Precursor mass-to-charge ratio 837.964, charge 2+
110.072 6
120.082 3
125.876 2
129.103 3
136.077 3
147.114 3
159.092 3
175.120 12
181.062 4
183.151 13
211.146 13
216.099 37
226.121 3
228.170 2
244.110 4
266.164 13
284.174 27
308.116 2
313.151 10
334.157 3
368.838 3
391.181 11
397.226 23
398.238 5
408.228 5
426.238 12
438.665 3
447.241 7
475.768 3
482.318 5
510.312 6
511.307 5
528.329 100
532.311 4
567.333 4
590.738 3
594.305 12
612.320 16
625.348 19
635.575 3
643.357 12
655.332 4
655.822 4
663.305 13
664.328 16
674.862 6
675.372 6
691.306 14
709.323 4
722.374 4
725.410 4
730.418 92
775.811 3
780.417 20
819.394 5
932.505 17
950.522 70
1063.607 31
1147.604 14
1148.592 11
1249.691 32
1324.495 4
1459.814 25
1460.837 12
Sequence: SQPIWIGLHDPQKR
Probability correct: 99%
Next best: none
PTMs: none
Chemical formula: C76H119N23O20
Theoretical neutral mass: 1673.9002 Da
Matched intensity: 74%
Bonds covered: 9 of 13
Taxon: Homo sapiens
Neutral mass: 1673.913 Da
Assignments: 528.329: y(4), 730.418: y(12)^2+, 950.522: y(8), 216.099: b(2), 1249.691: y(10), 1063.607: y(9), 1459.814: y(12), 397.226: PIW internal, 780.417: y(6), 625.348: y(10)^2+, 932.505: y(8)-18, 612.320: b(5), 1147.604: b(10), 211.146: PI internal, 183.151: PI-28 internal, 175.120: y(1), 426.238: b(4), 643.357: y(5), 594.305: b(5)-18, 313.151: b(3), 510.312: PIWI internal, 110.072: imm. H, 408.228: b(4)-18, 511.307: y(4)-17, 532.311: y(9)^2+, 725.410: b(6), 567.333: PIWIG internal, 475.768: y(8)^2+, 159.092: imm. W, 226.121: QP internal

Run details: The biological material was derived from Homo sapiens. Proteolysis was carried out with trypsin. Which fragmentation method? HCD.